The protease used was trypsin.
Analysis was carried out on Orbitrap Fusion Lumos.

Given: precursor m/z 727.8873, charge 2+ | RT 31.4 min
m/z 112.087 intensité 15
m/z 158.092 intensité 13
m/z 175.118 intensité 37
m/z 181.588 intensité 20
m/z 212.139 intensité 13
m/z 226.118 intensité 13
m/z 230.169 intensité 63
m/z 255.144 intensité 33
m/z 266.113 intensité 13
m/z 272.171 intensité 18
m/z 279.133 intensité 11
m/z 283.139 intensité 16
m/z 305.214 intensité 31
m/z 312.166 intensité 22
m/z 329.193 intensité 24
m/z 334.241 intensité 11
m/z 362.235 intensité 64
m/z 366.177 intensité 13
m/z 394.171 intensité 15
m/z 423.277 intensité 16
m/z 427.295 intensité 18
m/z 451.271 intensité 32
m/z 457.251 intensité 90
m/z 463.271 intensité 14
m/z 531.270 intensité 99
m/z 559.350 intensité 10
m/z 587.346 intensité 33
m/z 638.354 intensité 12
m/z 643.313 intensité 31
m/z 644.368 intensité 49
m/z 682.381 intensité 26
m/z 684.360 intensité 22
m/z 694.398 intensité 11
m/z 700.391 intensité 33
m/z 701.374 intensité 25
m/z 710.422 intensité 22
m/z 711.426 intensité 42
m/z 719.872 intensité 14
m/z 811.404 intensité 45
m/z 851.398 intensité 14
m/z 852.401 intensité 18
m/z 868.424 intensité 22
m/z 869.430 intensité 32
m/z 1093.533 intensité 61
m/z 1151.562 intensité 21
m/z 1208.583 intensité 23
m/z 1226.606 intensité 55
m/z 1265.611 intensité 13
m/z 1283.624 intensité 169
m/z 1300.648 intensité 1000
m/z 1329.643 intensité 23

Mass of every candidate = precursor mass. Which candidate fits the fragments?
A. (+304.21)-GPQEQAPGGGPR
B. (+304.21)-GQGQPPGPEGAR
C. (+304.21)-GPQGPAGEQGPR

Option C, (+304.21)-GPQGPAGEQGPR.

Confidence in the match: near certain, 99%
What each peak is: 112.09 imm R-NH3, 158.09 y1-NH3+, 175.12 y1+, 226.12 internal-GPA, 255.14 y2-NH3+, 272.17 y2+, 283.14 internal-PQG, 305.21 whole tag, 312.17 y3-NH3+, 329.19 y3+, 334.24 a1+, 362.24 b1+, 457.25 y4+, 559.35 a3+, 587.35 b3+, 643.31 y6+, 644.37 b4+, 811.40 y8+, 851.40 y9-NH3+, 868.42 y9+, 1093.53 y11+